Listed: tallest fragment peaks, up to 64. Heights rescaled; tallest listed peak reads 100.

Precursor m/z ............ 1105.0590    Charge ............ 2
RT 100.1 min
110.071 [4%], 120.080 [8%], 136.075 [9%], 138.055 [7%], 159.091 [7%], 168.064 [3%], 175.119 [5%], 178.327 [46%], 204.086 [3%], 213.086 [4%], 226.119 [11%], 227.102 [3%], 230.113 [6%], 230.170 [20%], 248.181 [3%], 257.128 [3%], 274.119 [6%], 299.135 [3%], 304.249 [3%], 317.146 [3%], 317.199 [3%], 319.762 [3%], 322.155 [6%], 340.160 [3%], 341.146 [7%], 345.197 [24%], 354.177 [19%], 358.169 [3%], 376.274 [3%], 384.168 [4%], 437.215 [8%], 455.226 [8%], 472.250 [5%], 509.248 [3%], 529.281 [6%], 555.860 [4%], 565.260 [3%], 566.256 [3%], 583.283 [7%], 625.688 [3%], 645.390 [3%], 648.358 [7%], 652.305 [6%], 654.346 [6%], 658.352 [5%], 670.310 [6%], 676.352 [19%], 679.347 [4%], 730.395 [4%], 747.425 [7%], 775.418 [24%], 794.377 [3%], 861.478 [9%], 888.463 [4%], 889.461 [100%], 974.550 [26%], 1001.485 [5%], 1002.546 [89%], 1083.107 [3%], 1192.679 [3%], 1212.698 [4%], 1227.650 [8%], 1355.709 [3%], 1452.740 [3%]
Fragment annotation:
  345.20 b_1
  529.28 b_3
  676.35 b_4
  775.42 b_5
  889.46 b_6
  1002.55 b_7
  1227.65 b_9
  1355.71 b_10
  317.20 a_1
  648.36 a_4
  747.43 a_5
  974.55 a_7
  226.12 PQ internal
  230.11 QT internal
  274.12 SW internal
  299.14 TQS-H2O internal
  317.15 TQS internal
  340.16 QQT-H2O internal
  354.18 PQQ internal
  358.17 QQT internal
  455.23 PQQT internal
  583.28 PQQTQ internal
  658.35 PSFVNI internal
  120.08 Imm-F
  136.08 Imm-Y
  159.09 Imm-W
  230.17 intact tag
Leading candidate: [TMT6plex]-DPSFVNIPQQTQSWYLG (confident, 99%)
Chemical formula: C99[13C]4H150N23[15N]O30; Theoretical neutral mass: 2208.1054 Da; Share of listed intensity explained: 69%; From protein: Nuclear factor 1 A-type (NFIA, Q12857); Protein positions: 493-509; Species: Homo sapiens; Neutral mass: 2208.103 Da; Order not fixed by the main ion series: P2-S3, P8-Q9, T11-G17

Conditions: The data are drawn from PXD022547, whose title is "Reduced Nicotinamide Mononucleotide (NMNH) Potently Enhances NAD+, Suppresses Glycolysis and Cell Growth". The sample was obtained from Homo sapiens. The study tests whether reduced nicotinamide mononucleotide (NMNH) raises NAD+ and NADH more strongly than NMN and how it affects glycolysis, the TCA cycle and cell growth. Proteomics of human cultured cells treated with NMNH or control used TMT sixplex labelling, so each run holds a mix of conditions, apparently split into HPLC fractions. Conditions of this sample: material: cultured cells. Peptides were produced with trypsin as the protease. The measurements used Orbitrap Fusion Lumos as the mass spectrometer and HCD for fragmentation.